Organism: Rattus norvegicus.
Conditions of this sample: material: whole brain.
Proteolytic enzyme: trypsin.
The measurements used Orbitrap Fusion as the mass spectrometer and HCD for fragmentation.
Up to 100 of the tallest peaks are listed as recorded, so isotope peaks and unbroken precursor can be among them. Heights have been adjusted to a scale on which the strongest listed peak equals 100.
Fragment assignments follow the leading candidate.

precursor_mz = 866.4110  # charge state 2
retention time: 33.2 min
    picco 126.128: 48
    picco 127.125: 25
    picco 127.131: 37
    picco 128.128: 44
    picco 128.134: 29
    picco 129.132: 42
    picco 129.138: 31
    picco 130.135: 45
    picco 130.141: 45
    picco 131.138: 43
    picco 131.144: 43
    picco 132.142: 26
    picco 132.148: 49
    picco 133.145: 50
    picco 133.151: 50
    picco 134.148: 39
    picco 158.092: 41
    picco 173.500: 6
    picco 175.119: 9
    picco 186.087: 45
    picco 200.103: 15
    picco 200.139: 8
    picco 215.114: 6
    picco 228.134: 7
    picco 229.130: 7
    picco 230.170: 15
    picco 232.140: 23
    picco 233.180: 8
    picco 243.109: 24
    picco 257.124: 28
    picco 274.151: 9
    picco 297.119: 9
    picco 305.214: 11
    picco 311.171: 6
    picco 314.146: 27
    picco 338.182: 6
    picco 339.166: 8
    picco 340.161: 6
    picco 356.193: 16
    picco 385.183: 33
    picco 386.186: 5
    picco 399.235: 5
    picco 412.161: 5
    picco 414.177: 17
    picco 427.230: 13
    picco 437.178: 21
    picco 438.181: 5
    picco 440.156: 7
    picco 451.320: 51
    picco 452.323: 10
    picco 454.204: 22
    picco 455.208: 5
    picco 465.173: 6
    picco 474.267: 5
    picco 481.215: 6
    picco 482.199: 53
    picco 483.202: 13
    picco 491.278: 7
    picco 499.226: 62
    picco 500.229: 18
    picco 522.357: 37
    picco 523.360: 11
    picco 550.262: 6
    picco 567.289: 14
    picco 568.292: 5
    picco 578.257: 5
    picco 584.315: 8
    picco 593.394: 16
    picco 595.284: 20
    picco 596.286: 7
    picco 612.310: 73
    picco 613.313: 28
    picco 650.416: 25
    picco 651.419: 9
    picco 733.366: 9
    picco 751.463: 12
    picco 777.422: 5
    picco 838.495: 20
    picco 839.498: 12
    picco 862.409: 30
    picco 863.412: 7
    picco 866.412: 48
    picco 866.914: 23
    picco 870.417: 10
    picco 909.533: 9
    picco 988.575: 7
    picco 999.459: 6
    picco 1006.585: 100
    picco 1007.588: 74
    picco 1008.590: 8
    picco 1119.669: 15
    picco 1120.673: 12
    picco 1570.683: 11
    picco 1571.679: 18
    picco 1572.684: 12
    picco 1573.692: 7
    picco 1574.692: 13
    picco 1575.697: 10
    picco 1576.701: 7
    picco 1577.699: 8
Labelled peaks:
* 126.128 = reporter
* 127.125 = reporter
* 127.131 = reporter
* 128.128 = reporter
* 128.134 = reporter
* 129.132 = reporter
* 129.138 = reporter
* 130.135 = reporter
* 130.141 = reporter
* 131.138 = reporter
* 131.144 = reporter
* 132.142 = reporter
* 132.148 = reporter
* 133.145 = reporter
* 133.151 = reporter
* 134.148 = reporter
* 158.092 = y_1-NH3
* 175.119 = y_1
* 215.114 = y_2-NH3
* 232.140 = y_2
* 305.214 = cleaved tag
* 474.267 = y_4
* 491.278 = b_2
* 733.366 = y_6
* 862.409 = y_7
* 863.412 = y_7 13C
* 866.412 = precursor++
* 866.914 = precursor++ 13C
* 870.417 = b_5
* 999.459 = b_6
Top candidate: [TMTpro]-GETYDEC[Carbamidomethyl]VLEGR
Estimated confidence: confident
Mods: a TMTpro tag on the N-terminus and carbamidomethylation on C7 | Theoretical neutral mass: 1730.8106 Da | Precursor mass error: -1.8 ppm | Matched intensity: 42% | Backbone bonds with an ion: 6 of 11 | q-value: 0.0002 | Protein: Cation-independent mannose-6-phosphate receptor (Igf2r, G3V824) | Protein positions: 1902-1913 | Organism: Rattus norvegicus | Measured neutral mass: 1730.807 Da | Residues the ladder does not order: G1-E2, T3-D5, C7-V8, L9-E10